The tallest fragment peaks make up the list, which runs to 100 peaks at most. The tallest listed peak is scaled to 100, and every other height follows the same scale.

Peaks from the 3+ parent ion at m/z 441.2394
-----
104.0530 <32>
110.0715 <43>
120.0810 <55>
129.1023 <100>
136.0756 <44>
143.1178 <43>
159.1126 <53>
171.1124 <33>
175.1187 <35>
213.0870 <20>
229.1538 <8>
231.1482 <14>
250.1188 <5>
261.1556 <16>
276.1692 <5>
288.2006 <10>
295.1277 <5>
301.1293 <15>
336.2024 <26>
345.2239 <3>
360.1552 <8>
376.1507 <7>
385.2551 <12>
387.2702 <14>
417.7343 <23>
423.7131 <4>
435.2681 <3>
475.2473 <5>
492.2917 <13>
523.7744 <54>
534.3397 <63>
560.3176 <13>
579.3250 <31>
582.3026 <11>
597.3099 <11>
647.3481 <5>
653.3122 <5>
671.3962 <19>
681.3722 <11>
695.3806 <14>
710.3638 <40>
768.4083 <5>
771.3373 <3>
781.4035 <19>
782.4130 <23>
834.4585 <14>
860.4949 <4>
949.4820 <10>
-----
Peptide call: KFPDYHFVIR, 99%
Mods: none
Calculated mass: 1320.6979 Da
Share of listed intensity explained: 48%
Bonds covered: 9 of 9
Source protein: Putative UDP-glucuronosyltransferase ugt-46 (ugt-46, Q10941)
Taxon: Caenorhabditis elegans
Precursor neutral mass: 1320.696 Da
Residues the ladder does not order: none
Explained peaks: y4 534.34 | immonium F 120.08 | y8++ 523.77 | immonium Y 136.08 | immonium H 110.07 | y1 175.12 | y5++ 336.20 | y6++ 417.73 | internal-PD 213.09 | y5 671.40 | internal-YH 301.13 | y3 387.27 | y6 834.46 | y9++ 597.31 | y7 949.48 | y2 288.20 | internal-FPD 360.16 | internal-PDY 376.15 | y7++ 475.25 | b2 276.17 | a3 345.22 | b6-NH3 771.34

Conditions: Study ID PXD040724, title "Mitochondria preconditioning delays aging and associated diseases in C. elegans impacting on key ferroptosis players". Taxonomy: Caenorhabditis elegans. Sample details: material: whole worms; extract: tryptic digest of worm lysate. For digestion, trypsin was used. Analysis was carried out on Q Exactive.